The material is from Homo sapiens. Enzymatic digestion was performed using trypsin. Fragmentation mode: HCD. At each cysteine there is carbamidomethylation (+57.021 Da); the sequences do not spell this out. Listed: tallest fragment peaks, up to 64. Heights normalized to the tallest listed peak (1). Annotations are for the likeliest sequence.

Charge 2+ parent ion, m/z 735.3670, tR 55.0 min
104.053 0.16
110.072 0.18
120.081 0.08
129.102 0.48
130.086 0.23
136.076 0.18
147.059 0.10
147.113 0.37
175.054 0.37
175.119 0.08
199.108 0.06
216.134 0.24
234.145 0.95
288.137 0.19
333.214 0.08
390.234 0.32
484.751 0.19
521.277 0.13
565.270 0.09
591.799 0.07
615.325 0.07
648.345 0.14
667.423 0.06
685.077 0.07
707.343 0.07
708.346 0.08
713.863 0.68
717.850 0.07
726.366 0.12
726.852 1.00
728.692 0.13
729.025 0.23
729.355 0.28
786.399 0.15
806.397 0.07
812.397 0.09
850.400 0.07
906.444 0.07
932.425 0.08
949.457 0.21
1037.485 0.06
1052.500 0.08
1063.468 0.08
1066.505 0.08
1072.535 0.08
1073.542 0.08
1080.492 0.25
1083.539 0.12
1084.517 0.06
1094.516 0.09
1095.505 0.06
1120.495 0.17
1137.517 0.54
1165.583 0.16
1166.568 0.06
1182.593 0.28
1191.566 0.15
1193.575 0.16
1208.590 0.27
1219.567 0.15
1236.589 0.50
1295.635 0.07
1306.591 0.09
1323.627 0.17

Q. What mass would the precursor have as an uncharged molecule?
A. 1468.719 Da, the result of (m/z minus 1.00728) times 2.

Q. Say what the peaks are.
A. 104.053 -> M immonium, 129.102 -> y1-H2O, 130.086 -> y1-NH3, 136.076 -> Y immonium, 147.059 -> a1, 147.113 -> y1, 175.054 -> b1, 216.134 -> y2-H2O, 234.145 -> y2, 288.137 -> b2, 333.214 -> y3, 390.234 -> y4, 484.751 -> y8++, 521.277 -> y5, 591.799 -> y10++, 648.345 -> y11++, 726.366 -> parent-H2O++, 726.852 -> parent-NH3++, 786.399 -> b6, 812.397 -> y7, 932.425 -> b7-NH3, 949.457 -> b7, 1052.500 -> a8, 1063.468 -> b8-NH3, 1066.505 -> y9-NH3, 1080.492 -> b8, 1083.539 -> y9, 1120.495 -> b9-NH3, 1137.517 -> b9, 1182.593 -> y10, 1208.590 -> a10, 1219.567 -> b10-NH3, 1236.589 -> b10, 1306.591 -> b11-NH3, 1323.627 -> b11

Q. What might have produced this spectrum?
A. [+43.0058]-MIVDRQYMGVSK [high, 99%]

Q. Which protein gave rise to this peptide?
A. U3 small nucleolar RNA-associated protein 4 homolog (UTP4, Q969X6), residues 182 to 193.

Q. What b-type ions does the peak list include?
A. b1, b2, b6, b7, b8, b9, b10 and b11.

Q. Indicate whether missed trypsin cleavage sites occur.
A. 1 altogether: after R5.